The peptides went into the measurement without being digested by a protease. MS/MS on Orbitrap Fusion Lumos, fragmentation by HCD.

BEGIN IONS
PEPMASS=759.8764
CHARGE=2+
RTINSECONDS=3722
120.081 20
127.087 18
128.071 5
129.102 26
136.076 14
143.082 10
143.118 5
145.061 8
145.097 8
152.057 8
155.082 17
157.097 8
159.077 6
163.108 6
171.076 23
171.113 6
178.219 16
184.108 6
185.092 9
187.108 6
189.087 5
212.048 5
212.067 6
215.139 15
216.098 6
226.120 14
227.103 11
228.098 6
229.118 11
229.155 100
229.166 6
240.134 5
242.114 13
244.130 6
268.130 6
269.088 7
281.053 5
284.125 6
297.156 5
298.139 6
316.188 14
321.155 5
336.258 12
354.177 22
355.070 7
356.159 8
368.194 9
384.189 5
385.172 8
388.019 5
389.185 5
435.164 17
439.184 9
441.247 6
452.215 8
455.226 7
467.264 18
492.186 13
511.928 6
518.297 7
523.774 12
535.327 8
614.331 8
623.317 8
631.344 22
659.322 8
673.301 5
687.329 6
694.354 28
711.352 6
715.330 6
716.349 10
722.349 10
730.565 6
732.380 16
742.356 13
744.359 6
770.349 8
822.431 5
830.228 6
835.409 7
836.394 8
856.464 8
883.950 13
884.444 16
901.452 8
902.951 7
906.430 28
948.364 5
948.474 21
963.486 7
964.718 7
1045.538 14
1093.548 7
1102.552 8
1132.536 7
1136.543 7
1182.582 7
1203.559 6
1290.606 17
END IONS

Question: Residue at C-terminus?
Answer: L/I (leucine or isoleucine).

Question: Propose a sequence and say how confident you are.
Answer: APAQSPAAPDPEASPL (secure, 99%)

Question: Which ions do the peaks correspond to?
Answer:
y2: 229.16
b8: 694.35
b10: 906.43
b14: 1290.61
y3: 316.19
b4: 368.19
int PDPE: 439.18
int PAAPD: 452.22
int PEAS: 385.17
b7: 623.32
b5: 455.23
b12: 1132.54
int PEA: 298.14
b13: 1203.56
int APD: 284.13
int PAQS: 384.19
int PAQ: 297.16
b3: 240.13

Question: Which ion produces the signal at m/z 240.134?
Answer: You are looking at b3 at m/z 240.134, which corresponds to the first 3 residues (APA), charge 1+.

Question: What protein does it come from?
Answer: Serine beta-lactamase-like protein LACTB, mitochondrial (LACTB, P83111), residues 64 to 79.

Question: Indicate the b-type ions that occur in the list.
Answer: b3, b4, b5, b7, b8, b10, b12, b13 and b14.